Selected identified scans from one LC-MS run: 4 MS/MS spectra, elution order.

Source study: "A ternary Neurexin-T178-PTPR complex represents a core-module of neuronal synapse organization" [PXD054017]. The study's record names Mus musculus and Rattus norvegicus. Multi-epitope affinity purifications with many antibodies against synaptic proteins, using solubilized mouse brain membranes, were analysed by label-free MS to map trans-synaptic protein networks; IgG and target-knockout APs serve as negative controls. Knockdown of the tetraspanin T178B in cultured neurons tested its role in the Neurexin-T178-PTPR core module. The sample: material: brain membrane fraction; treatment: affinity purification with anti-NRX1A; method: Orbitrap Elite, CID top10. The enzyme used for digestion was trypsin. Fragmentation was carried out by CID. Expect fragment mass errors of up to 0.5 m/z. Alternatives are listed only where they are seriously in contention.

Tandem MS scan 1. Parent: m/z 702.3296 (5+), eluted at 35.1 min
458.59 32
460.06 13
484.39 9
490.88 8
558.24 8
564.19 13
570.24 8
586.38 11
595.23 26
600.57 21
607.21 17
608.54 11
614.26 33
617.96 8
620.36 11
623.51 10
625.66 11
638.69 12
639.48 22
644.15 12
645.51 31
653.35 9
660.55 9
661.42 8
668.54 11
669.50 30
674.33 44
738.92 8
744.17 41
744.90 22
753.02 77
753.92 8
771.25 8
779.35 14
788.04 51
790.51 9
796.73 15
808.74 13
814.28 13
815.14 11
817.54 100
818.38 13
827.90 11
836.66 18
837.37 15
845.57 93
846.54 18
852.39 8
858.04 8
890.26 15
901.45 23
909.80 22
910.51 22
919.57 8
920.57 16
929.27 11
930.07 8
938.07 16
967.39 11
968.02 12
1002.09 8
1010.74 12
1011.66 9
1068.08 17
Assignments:
484.39: y4
814.28: y7 +SQD
788.04: y15^2
938.07: y18^2 +GQD
790.51: b8
919.57: b9 +E
753.02: b15^2
817.54: b16^2 +E
967.39: b19^2 +GQD
645.51: b19^3
674.33: b20^3 +S
1068.08: b21^2 +N
909.80: b18^2 or y17^2
Sequence: LGHPGLSQEEGKSALEGQDSNPSSSNSSQDSLHK
Posterior probability: 90%

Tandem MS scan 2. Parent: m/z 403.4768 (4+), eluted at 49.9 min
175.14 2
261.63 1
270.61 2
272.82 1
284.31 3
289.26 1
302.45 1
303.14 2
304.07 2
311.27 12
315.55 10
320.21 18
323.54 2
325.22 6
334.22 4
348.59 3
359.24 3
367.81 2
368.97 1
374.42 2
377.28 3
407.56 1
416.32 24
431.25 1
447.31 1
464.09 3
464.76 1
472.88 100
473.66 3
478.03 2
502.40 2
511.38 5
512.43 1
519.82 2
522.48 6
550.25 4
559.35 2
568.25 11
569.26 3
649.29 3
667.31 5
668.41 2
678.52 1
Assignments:
175.14: y1 +R
359.24: y6^2
416.32: y7^2 +N
472.88: y8^2 +I
315.55: y8^3
522.48: y9^2 +V
568.25: b5
667.31: b6 +V
550.25: b5-18
649.29: b6-18
569.26: b5+i
668.41: b6+i
Sequence: THIDTVINALKTER
Posterior probability: 99%

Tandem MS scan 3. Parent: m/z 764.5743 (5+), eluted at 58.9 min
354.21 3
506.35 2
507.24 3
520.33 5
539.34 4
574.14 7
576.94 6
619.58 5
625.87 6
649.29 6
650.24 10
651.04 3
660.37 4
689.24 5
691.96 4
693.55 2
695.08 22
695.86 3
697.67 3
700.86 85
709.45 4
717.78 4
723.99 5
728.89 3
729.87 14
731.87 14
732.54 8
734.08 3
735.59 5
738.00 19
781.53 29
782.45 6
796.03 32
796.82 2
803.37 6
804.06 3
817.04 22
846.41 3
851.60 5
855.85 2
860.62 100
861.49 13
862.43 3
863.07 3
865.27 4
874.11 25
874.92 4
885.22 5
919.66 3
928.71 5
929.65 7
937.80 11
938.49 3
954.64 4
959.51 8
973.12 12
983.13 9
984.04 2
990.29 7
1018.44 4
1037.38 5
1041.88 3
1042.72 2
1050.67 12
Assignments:
1018.44: y8
781.53: y14^2
817.04: y15^2 +A
874.11: y16^2 +N
1050.67: y20^2
700.86: y20^3
660.37: b6
650.24: b11^2
731.87: b12^2 +Y
796.03: b14^2 +GA
860.62: b15^2 +E
973.12: b18^2 +PGA
729.87: b20^3 +QN
738.00: y13^2 or y21-18^3
937.80: b17^2 or y17^2
Sequence: GHSQHLEHLLFYGAEPGAQNASGNTALHIC[Carbamidomethyl]ALYNK
Posterior probability: 90%

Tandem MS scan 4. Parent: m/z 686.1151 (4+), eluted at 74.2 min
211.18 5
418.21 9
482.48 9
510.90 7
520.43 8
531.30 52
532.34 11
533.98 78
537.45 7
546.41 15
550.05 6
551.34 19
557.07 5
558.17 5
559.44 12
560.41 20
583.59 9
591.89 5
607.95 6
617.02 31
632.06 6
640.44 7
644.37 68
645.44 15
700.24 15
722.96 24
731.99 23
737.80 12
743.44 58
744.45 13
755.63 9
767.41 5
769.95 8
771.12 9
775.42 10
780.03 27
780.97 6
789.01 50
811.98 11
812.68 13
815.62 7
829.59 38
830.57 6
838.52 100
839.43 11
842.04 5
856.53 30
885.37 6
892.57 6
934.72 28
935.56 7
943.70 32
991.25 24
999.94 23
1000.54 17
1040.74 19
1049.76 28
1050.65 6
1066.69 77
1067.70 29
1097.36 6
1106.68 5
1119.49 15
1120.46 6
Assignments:
418.21: y4
531.30: y5 +I
644.37: y6 +L
743.44: y7 +V
856.53: y8 +L
1066.69: y10 +PL
533.98: y10^2
583.59: y11^2 +V
640.44: y12^2 +N
755.63: y14^2 +ET
811.98: y15^2 +L
885.37: b8
1119.49: b10 +SF
560.41: b10^2
617.02: b11^2 +L
731.99: b13^2 +ET
789.01: b14^2 +N
838.52: b15^2 +V
943.70: b17^2 +PL
999.94: b18^2 +L
1049.76: b19^2 +V
722.96: b13-18^2
780.03: b14-18^2
829.59: b15-18^2
1040.74: b19-18^2
532.34: y5+i
645.44: y6+i
744.45: y7+i
1067.70: y10+i
1120.46: b10+i
Sequence: AVM[Oxidation]DHISDSFLETNVPLLVLIEAAK
Posterior probability: 99%